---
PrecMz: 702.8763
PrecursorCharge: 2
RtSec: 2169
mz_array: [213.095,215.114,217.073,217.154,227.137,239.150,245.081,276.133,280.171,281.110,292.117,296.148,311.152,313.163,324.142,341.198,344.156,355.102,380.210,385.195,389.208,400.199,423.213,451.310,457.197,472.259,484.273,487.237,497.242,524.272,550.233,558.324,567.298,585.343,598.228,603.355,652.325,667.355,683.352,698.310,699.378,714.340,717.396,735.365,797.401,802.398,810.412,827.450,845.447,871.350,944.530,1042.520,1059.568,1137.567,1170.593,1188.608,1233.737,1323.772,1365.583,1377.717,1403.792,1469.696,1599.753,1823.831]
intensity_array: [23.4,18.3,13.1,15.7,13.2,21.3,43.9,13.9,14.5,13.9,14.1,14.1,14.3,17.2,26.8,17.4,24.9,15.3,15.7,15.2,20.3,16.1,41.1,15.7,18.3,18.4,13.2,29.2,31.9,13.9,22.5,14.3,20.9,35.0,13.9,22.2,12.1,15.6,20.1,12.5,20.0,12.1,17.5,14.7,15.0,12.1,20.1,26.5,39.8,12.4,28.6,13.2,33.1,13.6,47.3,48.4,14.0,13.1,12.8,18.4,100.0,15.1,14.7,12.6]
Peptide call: IFQTLNGAVDEVV, 0.99
PTMs: none
Precursor error: +6.0 ppm
Intensity explained: 30%
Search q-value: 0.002
From protein: Procollagen-lysine,2-oxoglutarate 5-dioxygenase 2 (PLOD2, O00469)
Species: Homo sapiens
Neutral mass: 1403.738 Da
Ions assigned:
- 1188.61: b11
- 1170.59: b11-H2O
- 845.45: b8
- 585.34: b5-H2O
- 1059.57: b10
- 944.53: b9
- 827.45: b8-H2O
- 603.36: b5
- 389.21: b3
- 699.38: b6-H2O
- 472.26: b4-H2O
- 717.40: b6
- 217.15: y2
- 1042.52: b10-NH3
- 802.40: y8

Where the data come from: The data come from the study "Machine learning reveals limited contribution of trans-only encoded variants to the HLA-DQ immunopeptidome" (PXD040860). Organism(s): Homo sapiens. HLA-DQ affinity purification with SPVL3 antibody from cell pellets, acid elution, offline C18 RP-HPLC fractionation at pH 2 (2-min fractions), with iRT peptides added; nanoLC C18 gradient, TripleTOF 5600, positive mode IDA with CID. Conditions of this sample: run type: fraction series; strain: IHW09063; material: HLA-homozygous B lymphoblastoid cells; medium: RPMI with 15% fetal bovine serum and sodium pyruvate; extract: HLA-DQ-bound peptides (SPVL3 antibody affinity eluate); fraction: RP-HPLC fraction 23. Peptides analyzed as is, no protease digest. Acquisition was done on TripleTOF 5600.